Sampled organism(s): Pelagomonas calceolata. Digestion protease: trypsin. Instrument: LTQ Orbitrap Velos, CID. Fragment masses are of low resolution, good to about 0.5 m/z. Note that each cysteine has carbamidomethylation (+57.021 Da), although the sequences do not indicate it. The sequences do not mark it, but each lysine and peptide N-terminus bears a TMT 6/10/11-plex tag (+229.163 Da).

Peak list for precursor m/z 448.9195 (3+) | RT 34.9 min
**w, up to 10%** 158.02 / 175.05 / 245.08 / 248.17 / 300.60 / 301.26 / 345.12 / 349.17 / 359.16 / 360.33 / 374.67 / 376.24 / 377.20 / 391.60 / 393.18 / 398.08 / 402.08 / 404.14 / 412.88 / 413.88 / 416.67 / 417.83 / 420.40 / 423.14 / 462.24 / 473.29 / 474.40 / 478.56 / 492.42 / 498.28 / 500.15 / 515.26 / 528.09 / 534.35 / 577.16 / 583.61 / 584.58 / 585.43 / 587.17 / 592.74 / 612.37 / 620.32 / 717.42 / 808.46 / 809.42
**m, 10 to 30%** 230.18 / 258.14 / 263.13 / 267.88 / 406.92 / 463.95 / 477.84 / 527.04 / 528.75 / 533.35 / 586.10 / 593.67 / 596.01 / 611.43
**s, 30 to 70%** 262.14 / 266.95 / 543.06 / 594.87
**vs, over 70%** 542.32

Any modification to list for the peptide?
Negative.

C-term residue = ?
Arginine (R).

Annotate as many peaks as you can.
y1+ 175.05
y2+ 262.14
y4+ 462.24
y5+ 533.35
y5++ 266.95
y6+ 620.32
y7+ 717.42
b7++ 477.84
b8++ 542.32
b9++ 586.10
b2-NH3+ 498.28
b3-NH3+ 611.43
b2++ or y5-H2O++ 258.14
b1+ or y7++ 359.16
b5++ or y8-H2O++ 406.92
y5+ 13C 534.35
b3-NH3+ 13C 612.37

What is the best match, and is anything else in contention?
1) ERLPSAAESR 99%